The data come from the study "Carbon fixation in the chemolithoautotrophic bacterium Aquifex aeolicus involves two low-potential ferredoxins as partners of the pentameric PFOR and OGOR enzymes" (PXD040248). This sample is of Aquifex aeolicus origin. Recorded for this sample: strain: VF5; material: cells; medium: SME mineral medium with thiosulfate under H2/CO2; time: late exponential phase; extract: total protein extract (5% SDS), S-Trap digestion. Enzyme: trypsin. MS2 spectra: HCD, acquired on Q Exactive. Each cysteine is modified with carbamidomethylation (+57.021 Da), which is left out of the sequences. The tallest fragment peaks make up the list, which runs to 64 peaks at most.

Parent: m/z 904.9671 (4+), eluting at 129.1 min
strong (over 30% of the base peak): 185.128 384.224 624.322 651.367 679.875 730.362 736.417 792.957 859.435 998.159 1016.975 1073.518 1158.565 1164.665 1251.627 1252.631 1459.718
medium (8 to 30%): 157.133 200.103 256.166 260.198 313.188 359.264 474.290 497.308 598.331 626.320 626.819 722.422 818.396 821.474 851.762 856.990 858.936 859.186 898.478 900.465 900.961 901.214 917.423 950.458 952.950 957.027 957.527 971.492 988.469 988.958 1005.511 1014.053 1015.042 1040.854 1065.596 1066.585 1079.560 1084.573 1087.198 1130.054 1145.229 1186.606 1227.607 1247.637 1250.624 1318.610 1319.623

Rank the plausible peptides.
1. AIAQLKPDVEVHGLIGAAENMPDGNAYRPDDVIK, probability 99%

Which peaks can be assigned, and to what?
- a2+, 157.13
- b2+, 185.13
- int(AQ), 200.10
- b3+, 256.17
- y2+, 260.20
- int(IAQ), 313.19
- y3+, 359.26
- b4+, 384.22
- y4+, 474.29
- b5+, 497.31
- y11++, 624.32
- b12++, 651.37
- b13++, 679.88
- y13++, 730.36
- b14++, 736.42
- b15++, 792.96
- y23+++, 818.40
- b16++, 821.47
- b17++, 856.99
- y32++++, 858.94
- y32++++ 13C, 859.19
- y32++++ 13C2, 859.44
- parent-H2O++++, 900.47
- y16++, 917.42
- y17++, 952.95
- b19++, 957.03
- b19++ 13C, 957.53
- y18++, 988.47
- y28+++, 998.16
- b20++, 1014.05
- y19++, 1016.98
- y29+++, 1040.85
- b10+, 1065.60
- y20++, 1073.52
- b21++, 1079.56
- y21++, 1130.05
- y22++, 1158.57
- b11+, 1164.67
- y11+, 1247.64
- y13+, 1459.72